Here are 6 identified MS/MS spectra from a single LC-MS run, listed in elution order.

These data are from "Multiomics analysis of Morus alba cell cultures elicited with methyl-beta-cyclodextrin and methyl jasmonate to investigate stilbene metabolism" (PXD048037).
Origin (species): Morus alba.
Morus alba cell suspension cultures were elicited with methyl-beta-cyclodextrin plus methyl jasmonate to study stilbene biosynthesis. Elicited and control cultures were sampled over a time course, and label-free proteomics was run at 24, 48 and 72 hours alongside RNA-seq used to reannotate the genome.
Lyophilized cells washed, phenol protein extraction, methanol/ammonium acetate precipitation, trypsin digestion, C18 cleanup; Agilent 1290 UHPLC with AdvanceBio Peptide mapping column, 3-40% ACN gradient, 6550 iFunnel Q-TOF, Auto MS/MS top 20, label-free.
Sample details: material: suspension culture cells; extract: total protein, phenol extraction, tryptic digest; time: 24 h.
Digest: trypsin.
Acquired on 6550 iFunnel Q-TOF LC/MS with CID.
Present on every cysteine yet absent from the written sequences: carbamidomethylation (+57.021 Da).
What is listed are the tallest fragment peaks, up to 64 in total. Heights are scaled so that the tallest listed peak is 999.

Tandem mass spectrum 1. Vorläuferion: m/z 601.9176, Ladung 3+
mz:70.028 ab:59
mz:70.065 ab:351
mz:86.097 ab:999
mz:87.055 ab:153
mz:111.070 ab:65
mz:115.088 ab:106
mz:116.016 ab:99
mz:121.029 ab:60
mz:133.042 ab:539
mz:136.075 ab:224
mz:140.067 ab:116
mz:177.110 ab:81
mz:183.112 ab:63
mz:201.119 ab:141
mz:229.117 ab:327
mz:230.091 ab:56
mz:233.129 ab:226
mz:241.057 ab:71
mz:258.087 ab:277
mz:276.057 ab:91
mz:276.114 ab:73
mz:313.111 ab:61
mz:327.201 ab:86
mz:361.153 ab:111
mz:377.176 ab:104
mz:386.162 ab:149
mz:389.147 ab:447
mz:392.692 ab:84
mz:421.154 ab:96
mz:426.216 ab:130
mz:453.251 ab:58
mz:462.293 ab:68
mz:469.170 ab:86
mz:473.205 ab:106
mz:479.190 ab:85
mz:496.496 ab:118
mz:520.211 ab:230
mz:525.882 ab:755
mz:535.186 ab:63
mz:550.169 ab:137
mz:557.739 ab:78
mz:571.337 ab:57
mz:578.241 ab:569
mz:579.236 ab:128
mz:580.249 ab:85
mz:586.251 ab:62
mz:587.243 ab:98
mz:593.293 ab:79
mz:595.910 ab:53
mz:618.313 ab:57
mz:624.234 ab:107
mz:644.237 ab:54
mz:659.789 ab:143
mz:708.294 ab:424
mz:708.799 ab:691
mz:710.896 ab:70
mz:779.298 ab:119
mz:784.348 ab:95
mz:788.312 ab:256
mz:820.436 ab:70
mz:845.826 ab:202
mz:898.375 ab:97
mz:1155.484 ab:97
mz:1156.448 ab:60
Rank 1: IDCPYPCNPTCHNR [confident]
Mods: only the fixed ones
What each peak is: 70.07 = immonium P; 86.10 = immonium L/I; 87.06 = immonium N; 133.04 = immonium C(cam); 136.08 = immonium Y; 229.12 = b2; 258.09 = int. CP; 361.15 = a3; 389.15 = b3; 421.15 = int. CPY; 426.22 = y3; 578.24 = y9++; 586.25 = y4; 595.91 = p-H2O+++; 708.29 = y11++; 708.80 = y11++ 13C; 784.35 = y6; 788.31 = y12++; 845.83 = y13++

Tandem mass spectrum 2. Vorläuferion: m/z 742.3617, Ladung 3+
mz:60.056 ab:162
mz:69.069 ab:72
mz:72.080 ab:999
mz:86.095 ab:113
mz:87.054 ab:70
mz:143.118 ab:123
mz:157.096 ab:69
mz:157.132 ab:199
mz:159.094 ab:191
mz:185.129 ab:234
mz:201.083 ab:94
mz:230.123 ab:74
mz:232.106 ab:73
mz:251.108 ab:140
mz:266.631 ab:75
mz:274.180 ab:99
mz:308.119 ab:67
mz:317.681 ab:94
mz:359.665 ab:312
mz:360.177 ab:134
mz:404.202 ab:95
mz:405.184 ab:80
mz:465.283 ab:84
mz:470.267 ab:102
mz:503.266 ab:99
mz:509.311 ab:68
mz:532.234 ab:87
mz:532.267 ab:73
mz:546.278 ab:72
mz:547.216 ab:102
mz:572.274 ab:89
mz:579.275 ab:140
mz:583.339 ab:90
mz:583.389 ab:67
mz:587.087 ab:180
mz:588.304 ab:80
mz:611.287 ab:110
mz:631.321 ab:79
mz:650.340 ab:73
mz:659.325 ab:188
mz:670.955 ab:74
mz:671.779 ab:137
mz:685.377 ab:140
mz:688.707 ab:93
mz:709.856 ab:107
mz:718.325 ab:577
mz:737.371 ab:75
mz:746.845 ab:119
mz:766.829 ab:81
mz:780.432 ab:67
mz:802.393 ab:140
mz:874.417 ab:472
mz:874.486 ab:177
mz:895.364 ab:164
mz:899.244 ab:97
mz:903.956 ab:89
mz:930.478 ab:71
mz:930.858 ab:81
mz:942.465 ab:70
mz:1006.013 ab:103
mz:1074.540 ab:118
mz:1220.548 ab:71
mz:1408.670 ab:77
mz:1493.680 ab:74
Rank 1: AIGIDLGTTYSCVGVWQNDR [probable]
Mods: only the fixed ones
What each peak is: 72.08 = immonium V; 86.10 = immonium L/I; 87.05 = immonium N; 157.10 = int. VG; 157.13 = a2; 159.09 = immonium W; 185.13 = b2; 266.63 = y4++; 359.67 = y5++; 470.27 = b5; 583.34 = b6; 718.33 = y5; 874.42 = y7; 1074.54 = b11-H2O; 1220.55 = y10; 1408.67 = b14

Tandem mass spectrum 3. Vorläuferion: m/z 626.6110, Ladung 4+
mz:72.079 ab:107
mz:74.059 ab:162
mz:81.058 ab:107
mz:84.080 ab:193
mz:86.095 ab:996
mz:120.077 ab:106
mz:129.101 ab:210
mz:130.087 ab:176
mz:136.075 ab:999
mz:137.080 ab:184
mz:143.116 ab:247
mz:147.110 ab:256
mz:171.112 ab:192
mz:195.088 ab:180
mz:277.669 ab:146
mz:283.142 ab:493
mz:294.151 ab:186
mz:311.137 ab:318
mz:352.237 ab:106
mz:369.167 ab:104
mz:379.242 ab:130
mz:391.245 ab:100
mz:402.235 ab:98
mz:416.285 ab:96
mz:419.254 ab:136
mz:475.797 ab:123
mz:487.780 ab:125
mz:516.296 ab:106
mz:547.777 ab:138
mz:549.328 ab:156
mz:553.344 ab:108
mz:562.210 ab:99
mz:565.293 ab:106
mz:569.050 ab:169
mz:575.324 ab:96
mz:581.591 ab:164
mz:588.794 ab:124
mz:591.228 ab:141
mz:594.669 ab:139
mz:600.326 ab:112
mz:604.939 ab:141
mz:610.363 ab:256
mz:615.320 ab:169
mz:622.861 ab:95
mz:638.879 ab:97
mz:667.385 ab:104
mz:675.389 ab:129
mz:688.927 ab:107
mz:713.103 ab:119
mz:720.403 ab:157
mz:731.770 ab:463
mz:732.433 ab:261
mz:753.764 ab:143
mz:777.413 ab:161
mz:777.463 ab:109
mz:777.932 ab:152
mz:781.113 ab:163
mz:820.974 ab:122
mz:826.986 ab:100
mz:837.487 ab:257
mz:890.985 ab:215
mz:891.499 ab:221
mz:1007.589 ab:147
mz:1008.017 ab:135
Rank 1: YFGLDKPGLHVGIVGLGGLGHVAVK [probable]
Mods: none
What each peak is: 72.08 = immonium V; 74.06 = y1++; 84.08 = immonium K-NH3; 86.10 = immonium L/I; 120.08 = immonium F; 129.10 = y1-H2O; 130.09 = y1-NH3; 136.08 = immonium Y; 137.08 = immonium Y 13C; 143.12 = int. GL-CO; 147.11 = y1; 171.11 = int. GL; 195.09 = int. GH; 283.14 = a2; 311.14 = b2; 416.29 = y4; 419.25 = y9++; 475.80 = y10++; 553.34 = y5; 575.32 = b17+++; 610.36 = y6; 638.88 = y14++; 731.77 = y23+++; 777.41 = b15++; 837.49 = y9; 890.99 = b18++; 1007.59 = y11

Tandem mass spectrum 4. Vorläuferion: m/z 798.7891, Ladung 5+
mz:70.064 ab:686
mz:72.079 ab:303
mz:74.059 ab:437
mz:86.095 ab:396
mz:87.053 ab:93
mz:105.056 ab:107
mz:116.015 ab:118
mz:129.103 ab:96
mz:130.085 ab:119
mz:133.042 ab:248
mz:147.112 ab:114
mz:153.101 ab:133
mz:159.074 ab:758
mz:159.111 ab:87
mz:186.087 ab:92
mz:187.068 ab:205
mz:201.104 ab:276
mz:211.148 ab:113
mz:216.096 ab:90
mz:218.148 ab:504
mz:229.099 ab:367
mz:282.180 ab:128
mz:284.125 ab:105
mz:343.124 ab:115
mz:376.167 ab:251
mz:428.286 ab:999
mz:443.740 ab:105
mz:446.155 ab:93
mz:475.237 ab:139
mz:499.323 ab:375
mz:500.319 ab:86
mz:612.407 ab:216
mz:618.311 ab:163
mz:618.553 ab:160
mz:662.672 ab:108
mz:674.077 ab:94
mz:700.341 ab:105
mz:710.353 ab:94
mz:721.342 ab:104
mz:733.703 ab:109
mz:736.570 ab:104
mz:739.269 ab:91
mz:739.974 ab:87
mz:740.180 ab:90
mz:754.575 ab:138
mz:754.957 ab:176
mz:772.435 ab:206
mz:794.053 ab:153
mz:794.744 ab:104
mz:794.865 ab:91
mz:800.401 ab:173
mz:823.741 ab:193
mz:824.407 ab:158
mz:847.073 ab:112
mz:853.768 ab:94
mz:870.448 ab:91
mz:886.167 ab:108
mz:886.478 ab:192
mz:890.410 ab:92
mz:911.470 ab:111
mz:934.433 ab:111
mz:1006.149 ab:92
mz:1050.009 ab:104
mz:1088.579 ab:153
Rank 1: DAPMFVVGVNEHEYKPELDIVSNASCTTNCLAPLAK [probable]
Mods: only the fixed ones
What each peak is: 70.06 = immonium P; 72.08 = immonium V; 74.06 = y1++; 86.10 = immonium L/I; 129.10 = y1-H2O; 130.09 = y1-NH3; 133.04 = immonium C(cam); 147.11 = y1; 159.07 = a2; 186.09 = int. NA; 187.07 = b2; 201.10 = int. PM-CO; 216.10 = int. TN; 218.15 = y2; 229.10 = int. PM; 282.18 = int. LAP; 284.13 = b3; 376.17 = int. PMF; 428.29 = y4; 443.74 = y8++; 475.24 = int. PMFV; 499.32 = y5; 612.41 = y6; 772.44 = y7; 794.87 = b14++; 886.48 = y8; 1088.58 = y10

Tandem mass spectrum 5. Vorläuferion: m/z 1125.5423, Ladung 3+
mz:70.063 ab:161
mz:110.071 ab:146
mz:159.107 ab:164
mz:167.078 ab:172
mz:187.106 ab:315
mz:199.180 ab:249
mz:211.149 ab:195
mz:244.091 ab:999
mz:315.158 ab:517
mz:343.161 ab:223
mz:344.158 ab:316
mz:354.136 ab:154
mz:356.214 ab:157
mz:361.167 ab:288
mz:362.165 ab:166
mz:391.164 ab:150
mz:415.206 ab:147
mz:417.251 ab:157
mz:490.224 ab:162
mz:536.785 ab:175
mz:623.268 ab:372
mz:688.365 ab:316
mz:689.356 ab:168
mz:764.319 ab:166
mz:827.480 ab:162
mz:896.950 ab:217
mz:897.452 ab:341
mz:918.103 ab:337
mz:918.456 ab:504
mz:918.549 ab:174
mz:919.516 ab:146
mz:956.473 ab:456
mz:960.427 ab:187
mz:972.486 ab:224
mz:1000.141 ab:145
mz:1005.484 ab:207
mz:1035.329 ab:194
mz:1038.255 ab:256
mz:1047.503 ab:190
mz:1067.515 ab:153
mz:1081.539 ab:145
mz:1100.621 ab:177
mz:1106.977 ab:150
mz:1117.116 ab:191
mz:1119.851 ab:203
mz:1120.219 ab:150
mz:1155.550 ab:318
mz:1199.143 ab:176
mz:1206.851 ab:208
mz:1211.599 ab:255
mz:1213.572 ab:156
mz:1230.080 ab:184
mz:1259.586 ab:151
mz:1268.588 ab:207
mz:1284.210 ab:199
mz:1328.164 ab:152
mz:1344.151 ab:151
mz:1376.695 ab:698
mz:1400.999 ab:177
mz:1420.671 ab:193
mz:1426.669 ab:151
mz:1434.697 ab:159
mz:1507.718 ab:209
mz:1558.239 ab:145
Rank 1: SSSVFDPFSLDVWDPFKDFSVHFPSELSR [probable]
Mods: none
What each peak is: 70.06 = immonium P; 110.07 = immonium H; 244.09 = b3-H2O; 343.16 = b4-H2O; 361.17 = b4; 490.22 = b5-H2O; 623.27 = b6; 688.37 = y6; 896.95 = y15++; 897.45 = y15++ 13C; 972.49 = y8; 1047.50 = y17++; 1067.52 = b10; 1119.85 = p-NH3+++; 1328.16 = y22++; 1344.15 = b23++; 1376.70 = y23++; 1420.67 = y12; 1507.72 = y25++

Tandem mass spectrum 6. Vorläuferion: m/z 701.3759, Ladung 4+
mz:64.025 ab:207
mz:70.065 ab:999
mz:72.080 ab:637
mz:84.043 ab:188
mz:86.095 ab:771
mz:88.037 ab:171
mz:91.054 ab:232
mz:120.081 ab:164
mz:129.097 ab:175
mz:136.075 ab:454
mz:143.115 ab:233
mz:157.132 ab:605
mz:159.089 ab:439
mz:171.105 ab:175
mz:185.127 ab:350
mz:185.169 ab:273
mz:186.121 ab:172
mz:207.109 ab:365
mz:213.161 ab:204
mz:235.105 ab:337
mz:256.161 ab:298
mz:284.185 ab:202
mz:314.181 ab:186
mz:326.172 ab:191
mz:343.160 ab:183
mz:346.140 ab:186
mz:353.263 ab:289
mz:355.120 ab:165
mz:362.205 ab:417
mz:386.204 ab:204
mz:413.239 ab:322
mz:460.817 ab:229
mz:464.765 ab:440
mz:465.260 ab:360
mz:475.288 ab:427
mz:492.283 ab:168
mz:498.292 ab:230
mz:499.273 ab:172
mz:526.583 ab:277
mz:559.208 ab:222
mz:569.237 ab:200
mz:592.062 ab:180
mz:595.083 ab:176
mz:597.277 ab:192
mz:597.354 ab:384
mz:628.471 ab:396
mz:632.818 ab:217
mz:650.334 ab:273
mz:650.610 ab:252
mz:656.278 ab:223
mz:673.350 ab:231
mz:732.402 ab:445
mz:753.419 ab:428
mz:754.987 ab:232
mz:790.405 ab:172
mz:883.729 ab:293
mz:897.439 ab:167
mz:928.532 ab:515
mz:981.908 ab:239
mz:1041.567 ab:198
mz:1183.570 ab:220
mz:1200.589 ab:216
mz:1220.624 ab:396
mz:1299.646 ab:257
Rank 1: AIAELVSDWTNVVLAYEPVWAIGTGK [probable]
Mods: none
What each peak is: 70.07 = immonium P; 72.08 = immonium V; 86.10 = immonium L/I; 136.08 = immonium Y; 157.13 = a2; 159.09 = immonium W; 185.13 = b2; 186.12 = y2-H2O; 213.16 = int. LV; 235.11 = int. AY; 256.16 = b3; 326.17 = int. EPV; 362.21 = y4; 413.24 = int. AELV; 464.77 = y9++; 475.29 = y5; 498.29 = b5; 597.35 = b6; 732.40 = y7; 928.53 = y9; 1183.57 = b11-NH3; 1200.59 = b11; 1220.62 = y11; 1299.65 = b12